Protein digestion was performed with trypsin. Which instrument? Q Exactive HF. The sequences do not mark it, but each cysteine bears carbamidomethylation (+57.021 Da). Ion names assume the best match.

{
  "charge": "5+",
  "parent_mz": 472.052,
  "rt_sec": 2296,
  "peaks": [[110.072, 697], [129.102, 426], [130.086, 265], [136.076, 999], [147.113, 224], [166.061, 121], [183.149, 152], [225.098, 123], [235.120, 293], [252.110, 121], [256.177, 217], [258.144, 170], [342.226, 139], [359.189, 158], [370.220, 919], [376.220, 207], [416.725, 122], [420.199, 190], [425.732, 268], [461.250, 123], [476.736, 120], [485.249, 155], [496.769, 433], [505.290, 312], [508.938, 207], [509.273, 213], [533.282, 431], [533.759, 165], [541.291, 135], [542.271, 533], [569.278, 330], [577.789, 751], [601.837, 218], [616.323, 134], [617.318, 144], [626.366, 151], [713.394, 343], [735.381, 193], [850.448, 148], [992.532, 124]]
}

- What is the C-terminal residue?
  Lysine, symbol K.

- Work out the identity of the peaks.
  110.072 immonium H, 129.102 y1-H2O, 130.086 y1-NH3, 136.076 immonium Y, 147.113 y1, 225.098 int(HS), 235.120 int(PH), 252.110 int(HN), 256.177 b2, 258.144 y2-NH3, 342.226 a3, 370.220 b3, 376.220 y3, 420.199 int(PHNA), 425.732 y7^2, 461.250 y8^2, 476.736 b8-NH3^2, 485.249 b8^2, 496.769 y9^2, 505.290 a4, 508.938 y14^3, 509.273 y14^3 isotope, 533.282 b4, 533.759 b9-NH3^2, 541.291 y15^3, 542.271 b9^2, 569.278 b10-NH3^2, 577.789 b10^2, 601.837 y11^2, 616.323 b5-H2O, 626.366 y5, 713.394 y6, 735.381 b6, 850.448 y7, 992.532 y9

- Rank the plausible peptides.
  RVNYTTPHNAPIAAHSHLTQK
P(correct): 0.99

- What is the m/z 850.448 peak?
  The peak at m/z 850.448 comes from y7, that is, the last 7 residues (HSHLTQK), charge 1+.